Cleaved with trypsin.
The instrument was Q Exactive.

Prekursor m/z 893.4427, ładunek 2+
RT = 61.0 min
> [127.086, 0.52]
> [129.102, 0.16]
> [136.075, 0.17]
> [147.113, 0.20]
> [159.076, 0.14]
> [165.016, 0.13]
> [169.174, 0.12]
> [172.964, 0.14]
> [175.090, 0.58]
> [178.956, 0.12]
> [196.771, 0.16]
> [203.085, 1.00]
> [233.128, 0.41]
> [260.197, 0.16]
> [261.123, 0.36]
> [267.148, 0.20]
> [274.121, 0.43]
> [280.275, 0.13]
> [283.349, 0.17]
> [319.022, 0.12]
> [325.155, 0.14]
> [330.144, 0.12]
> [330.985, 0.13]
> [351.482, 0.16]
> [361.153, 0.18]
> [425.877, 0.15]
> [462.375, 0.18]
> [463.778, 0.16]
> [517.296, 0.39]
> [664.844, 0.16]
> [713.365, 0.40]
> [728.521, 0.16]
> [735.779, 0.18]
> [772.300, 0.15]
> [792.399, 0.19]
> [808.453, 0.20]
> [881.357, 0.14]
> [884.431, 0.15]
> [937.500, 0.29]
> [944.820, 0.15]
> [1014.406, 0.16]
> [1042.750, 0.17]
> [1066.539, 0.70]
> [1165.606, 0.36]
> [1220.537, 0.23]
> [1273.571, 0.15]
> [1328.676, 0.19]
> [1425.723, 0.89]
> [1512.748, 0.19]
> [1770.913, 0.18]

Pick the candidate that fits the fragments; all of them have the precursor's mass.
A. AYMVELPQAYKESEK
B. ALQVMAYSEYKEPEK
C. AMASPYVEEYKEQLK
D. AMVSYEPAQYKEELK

Candidate C.

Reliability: 0.99
Peak labels: 147.113 = y1; 260.197 = y2; 517.296 = y4; 808.453 = y6; 937.500 = y7; 1066.539 = y8; 1165.606 = y9; 1328.676 = y10; 664.844 = y10^2; 1425.723 = y11; 713.365 = y11^2; 1512.748 = y12; 792.399 = y13^2; 203.085 = b2; 274.121 = b3; 361.153 = b4; 129.102 = y1-H2O; 175.090 = a2; 884.431 = precursor-H2O^2; 159.076 = internal-AS; 233.128 = internal-PY-CO; 261.123 = internal-PY; 136.075 = Imm-Y